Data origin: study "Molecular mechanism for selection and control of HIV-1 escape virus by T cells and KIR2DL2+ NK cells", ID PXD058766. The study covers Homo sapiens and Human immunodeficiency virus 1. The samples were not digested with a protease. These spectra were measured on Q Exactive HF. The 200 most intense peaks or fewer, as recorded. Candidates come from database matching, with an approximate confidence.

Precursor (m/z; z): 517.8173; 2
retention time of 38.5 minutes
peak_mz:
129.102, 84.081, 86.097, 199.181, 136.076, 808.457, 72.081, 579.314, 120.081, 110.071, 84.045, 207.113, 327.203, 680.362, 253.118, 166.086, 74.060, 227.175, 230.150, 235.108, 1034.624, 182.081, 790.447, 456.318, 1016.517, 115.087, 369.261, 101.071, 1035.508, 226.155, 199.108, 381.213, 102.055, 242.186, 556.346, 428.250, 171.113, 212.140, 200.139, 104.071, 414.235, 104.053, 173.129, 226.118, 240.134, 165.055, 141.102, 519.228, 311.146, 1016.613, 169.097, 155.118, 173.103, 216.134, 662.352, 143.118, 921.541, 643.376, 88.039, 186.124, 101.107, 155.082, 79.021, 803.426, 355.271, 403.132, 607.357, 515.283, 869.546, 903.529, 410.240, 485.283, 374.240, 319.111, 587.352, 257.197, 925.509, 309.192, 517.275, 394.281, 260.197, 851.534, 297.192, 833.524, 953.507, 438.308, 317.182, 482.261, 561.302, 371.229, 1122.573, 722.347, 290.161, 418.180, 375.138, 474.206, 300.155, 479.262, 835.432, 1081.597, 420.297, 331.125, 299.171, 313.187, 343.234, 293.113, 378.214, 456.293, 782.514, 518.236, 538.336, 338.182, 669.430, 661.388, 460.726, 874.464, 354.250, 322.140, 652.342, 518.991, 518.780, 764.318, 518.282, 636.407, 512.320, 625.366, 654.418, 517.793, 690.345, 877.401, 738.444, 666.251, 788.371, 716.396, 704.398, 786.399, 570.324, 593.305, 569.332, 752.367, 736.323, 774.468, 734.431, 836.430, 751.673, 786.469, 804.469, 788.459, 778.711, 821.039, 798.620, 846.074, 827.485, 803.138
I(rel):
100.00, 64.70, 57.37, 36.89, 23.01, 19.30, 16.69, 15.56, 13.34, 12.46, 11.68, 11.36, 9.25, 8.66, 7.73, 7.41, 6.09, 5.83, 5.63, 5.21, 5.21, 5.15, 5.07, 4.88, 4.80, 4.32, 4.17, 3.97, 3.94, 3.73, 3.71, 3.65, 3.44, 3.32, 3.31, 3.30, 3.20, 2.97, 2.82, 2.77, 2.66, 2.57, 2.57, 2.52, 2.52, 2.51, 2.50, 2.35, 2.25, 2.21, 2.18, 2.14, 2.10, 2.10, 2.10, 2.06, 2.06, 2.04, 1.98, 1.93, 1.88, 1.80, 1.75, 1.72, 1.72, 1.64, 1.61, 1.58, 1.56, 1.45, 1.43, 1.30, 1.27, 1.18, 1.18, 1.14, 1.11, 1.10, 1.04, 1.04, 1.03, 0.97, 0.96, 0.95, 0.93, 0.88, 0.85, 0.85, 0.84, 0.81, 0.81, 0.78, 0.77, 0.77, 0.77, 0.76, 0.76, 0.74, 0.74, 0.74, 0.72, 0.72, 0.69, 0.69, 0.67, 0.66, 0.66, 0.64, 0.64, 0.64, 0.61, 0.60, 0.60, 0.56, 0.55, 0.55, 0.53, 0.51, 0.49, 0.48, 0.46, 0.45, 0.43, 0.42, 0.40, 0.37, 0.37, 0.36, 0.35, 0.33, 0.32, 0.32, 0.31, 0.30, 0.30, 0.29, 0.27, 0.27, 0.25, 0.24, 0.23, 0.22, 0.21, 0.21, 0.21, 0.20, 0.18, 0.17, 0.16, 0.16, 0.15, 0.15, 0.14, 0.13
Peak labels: 166.086 y1 +F, 253.118 y2 +S, 381.213 y3 +K, 482.261 y4 +T, 579.314 y5 +P, 290.161 y5²⁺, 680.362 y6 +T, 808.457 y7 +K, 921.541 y8 +I, 227.175 b2 +LI, 355.271 b3 +K, 456.318 b4 +T, 654.418 b6 +PT, 782.514 b7 +K, 869.546 b8 +S, 235.108 y2-H2O, 561.302 y5-H2O, 662.352 y6-H2O, 790.447 y7-H2O, 903.529 y8-H2O, 438.308 b4-H2O, 636.407 b6-H2O, 851.534 b8-H2O, 199.181 a2, 1034.624 p, 299.171 internal TKS-H2O, 300.155 internal TPT, 309.192 internal KTP-H2O, 317.182 internal TKS, 327.203 internal KTP, 343.234 internal IKT, 414.235 internal PTKS, 428.250 internal KTPT, 74.060 immonium T, 84.081 immonium K-NH3, 86.097 immonium L/I, 101.107 immonium K, 120.081 immonium F
Possible sequences:
  LIKTPTKSF, 99%
Modified residues: none
Monoisotopic mass: 1033.6172 Da
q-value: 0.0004
Protein's organism: Homo sapiens